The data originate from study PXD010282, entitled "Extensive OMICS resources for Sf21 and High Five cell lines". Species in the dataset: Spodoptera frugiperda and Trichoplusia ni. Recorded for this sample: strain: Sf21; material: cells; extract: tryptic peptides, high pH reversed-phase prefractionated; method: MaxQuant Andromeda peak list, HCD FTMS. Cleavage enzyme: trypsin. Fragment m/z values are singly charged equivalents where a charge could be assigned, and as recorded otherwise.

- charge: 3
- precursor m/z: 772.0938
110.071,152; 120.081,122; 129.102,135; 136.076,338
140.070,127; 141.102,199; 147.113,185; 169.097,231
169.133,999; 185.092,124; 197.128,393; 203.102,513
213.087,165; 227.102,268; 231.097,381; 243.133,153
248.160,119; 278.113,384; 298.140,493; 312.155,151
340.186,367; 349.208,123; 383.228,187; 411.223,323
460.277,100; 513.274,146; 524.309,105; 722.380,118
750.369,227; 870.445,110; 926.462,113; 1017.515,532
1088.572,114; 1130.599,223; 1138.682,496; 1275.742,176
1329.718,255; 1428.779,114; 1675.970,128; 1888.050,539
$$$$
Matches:
#1 TEPVPDVSTLHPVAAIQVALEK, 90%
Calculated monoisotopic mass: 2313.2580 Da; Matched intensity: 35%; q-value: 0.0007; Protein: Zinc finger CCCH domain-containing protein 13 (LOC118273728, A0A9R0EP53); Species: Spodoptera frugiperda; Observed mass: 2313.260 Da
Peaks accounted for: 147.113 [y1], 460.277 [y4], 1138.682 [y11], 1275.742 [y12], 1675.970 [y16], 1888.050 [y18], 231.097 [b2], 722.380 [b14²⁺], 129.102 [y1-H2O], 213.087 [b2-H2O], 203.102 [a2], 312.155 [internal-VPD], 411.223 [internal-VPDV], 110.071 [immonium H]